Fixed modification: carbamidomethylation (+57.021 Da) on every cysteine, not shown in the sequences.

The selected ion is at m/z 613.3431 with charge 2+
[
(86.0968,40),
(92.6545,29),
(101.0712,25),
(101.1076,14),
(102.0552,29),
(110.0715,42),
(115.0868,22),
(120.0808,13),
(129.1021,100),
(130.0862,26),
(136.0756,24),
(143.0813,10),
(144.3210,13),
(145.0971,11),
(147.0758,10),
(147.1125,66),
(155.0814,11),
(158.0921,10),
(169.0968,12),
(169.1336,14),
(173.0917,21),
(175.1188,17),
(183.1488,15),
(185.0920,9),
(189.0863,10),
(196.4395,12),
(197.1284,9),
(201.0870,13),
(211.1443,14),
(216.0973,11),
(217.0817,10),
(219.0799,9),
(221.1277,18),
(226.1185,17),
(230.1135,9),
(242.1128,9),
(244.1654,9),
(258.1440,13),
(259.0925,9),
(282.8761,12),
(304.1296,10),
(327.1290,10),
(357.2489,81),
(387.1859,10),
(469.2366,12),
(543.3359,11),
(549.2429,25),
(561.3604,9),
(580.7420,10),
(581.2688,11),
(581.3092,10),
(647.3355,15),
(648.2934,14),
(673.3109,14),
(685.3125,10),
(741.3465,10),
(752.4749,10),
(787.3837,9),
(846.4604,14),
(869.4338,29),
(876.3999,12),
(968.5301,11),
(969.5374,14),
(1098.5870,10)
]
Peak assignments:
- 129.10: y(1)-H2O
- 357.25: y(3)
- 147.11: y(1)
- 86.10: Imm-L/I
- 102.06: Imm-E
- 869.43: b(8)
- 130.09: y(1)-NH3
- 101.07: Imm-Q
- 101.11: a(1)
- 673.31: b(6)
- 258.14: b(2)
- 968.53: y(9)
- 387.19: b(3)
Peptide matches:
1. KEESQAPVPLK - 99%
Precursor error: +0.2 ppm; From protein: SERPINE1 mRNA binding protein 1b (serbp1b, A0A671UR89); Protein positions: 73-83; Species: Sparus aurata; Order taken from the database: K1-E2, S4-A6, P7-V8, P9-L10

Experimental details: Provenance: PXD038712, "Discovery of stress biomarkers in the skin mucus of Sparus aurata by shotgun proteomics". The biological source of the sample is Sparus aurata. Sample conditions: material: skin mucus; treatment: hypoxia. The enzyme used for digestion was trypsin. MS instrument: Q Exactive.